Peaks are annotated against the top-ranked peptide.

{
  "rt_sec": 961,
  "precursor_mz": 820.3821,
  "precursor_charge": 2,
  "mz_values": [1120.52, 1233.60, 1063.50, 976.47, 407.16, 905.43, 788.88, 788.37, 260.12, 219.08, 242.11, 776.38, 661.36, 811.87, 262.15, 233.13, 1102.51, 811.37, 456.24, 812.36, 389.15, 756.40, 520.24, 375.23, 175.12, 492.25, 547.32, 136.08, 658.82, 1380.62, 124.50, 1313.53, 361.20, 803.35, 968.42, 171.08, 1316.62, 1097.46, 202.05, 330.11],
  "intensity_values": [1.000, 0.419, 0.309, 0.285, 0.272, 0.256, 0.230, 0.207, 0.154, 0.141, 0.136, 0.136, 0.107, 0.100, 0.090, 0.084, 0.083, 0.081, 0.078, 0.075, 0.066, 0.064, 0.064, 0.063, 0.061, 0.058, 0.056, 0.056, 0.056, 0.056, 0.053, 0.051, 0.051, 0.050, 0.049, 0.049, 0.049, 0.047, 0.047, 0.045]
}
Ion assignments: 175.12 (y1), 262.15 (y2), 375.23 (y3), 547.32 (y5), 661.36 (y6), 776.38 (y7), 905.43 (y8), 976.47 (y9), 1063.50 (y10), 1120.52 (y11), 1233.60 (y12), 260.12 (b3), 407.16 (b4), 520.24 (b5), 1102.51 (y11-H2O), 171.08 (b2-H2O), 242.11 (b3-H2O), 389.15 (b4-H2O), 456.24 (b5-CH4SO), 492.25 (a5), 811.37 (prec-H2O²⁺), 811.87 (prec-NH3²⁺), 219.08 (internal-AM[Oxidation])
Putative peptide: STAM[Oxidation]LGSAEDNTALSR (confidence 0.99)
Mods: oxidation on M4 | Calculated mass: 1638.7519 Da | Precursor mass error: -1.4 ppm | Share of listed intensity explained: 76% | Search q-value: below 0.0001 | Measured neutral mass: 1638.750 Da

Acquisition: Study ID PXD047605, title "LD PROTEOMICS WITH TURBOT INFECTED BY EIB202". Taxon: Scophthalmus maximus. Liver homogenised in sucrose buffer, lipid droplets purified by ultracentrifugation and washing, proteins extracted; 4D label-free LC-MS/MS on Q Exactive HF. Sample details: material: liver lipid droplets; time: 48 hours post-injection; treatment: PBS injection (control). Protein cleavage by trypsin. Precursors were fragmented using HCD; instrument: Q Exactive HF.